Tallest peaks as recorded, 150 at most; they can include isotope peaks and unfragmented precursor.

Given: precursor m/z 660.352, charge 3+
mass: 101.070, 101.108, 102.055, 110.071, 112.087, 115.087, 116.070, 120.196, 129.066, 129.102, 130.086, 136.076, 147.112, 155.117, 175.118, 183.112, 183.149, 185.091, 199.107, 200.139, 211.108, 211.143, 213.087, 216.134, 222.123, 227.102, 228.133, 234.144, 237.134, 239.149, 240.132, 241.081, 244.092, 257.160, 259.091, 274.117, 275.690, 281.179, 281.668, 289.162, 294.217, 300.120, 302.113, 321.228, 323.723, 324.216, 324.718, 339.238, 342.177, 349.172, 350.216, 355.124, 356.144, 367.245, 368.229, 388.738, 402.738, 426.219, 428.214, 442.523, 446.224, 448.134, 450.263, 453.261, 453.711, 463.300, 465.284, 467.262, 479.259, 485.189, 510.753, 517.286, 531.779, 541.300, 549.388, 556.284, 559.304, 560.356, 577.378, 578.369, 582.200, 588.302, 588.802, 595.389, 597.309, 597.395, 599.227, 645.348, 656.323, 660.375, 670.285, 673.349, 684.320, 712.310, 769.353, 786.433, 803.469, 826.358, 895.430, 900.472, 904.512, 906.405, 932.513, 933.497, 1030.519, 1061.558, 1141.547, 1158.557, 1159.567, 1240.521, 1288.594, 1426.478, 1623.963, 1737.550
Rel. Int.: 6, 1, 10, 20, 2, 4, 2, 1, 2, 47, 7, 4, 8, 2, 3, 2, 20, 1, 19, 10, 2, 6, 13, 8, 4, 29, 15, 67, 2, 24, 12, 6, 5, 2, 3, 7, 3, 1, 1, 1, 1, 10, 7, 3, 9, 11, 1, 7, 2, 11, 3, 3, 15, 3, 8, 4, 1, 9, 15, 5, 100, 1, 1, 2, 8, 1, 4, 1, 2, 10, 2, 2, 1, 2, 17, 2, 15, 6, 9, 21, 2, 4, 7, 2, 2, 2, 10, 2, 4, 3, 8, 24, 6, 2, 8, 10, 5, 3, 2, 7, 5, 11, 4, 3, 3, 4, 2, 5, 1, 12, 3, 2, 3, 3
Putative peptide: QKKPIPEEENLNLPDSK
Confidence in the match: 99%
Explained intensity: 73%
Backbone bonds with an ion: 11 of 16
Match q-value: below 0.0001
Source protein: Flagellar filament outer layer protein FlaA (HMPREF9195_00015, A0AA87NS52)
Measured neutral mass: 1978.034 Da
Order taken from the database: Q1-K2, K3-I5, P6-E7
Fragment ions: 101.070 is a1; 101.108 is K immonium; 102.055 is E immonium; 129.102 is y1-H2O; 130.086 is y1-NH3; 147.112 is y1; 183.149 is PI-CO internal; 185.091 is PD-CO internal; 199.107 is PE-CO internal; 200.139 is NL-CO internal; 211.143 is PI internal; 213.087 is PD internal; 216.134 is y2-H2O; 227.102 is PE internal; 228.133 is NL internal; 234.144 is y2; 239.149 is b2-H2O; 240.132 is b2-NH3; 241.081 is EE-H2O internal; 244.092 is EN internal; 257.160 is b2; 259.091 is EE internal; 300.120 is PDS internal; 339.238 is KPI internal; 342.177 is NLN internal; 349.172 is y3; 356.144 is PEE internal; 367.245 is b3-H2O; 368.229 is b3-NH3; 428.214 is y4-H2O; 446.224 is y4; 465.284 is b4-NH3; 485.189 is PEEE internal; 531.779 is b9-NH3 2+; 541.300 is y5-H2O; 559.304 is y5; 577.378 is b5-H2O; 578.369 is b5-NH3; 588.302 is b10-H2O 2+; 588.802 is b10-NH3 2+; 595.389 is b5; 597.309 is b10 2+; 599.227 is PEEEN internal; 656.323 is y6-NH3; 673.349 is y6; 684.320 is y12-NH3 2+; 712.310 is PEEENL internal; 786.433 is y7; 803.469 is b7-H2O; 900.472 is y8; 932.513 is b8-H2O; 933.497 is b8-NH3; 1061.558 is b9-H2O; 1158.557 is y10; 1159.567 is y10 isotope

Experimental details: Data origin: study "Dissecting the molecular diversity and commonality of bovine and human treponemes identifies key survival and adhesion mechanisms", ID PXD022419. Sample conditions: material: cell pellet. Digest: trypsin. The spectra were recorded on Q Exactive.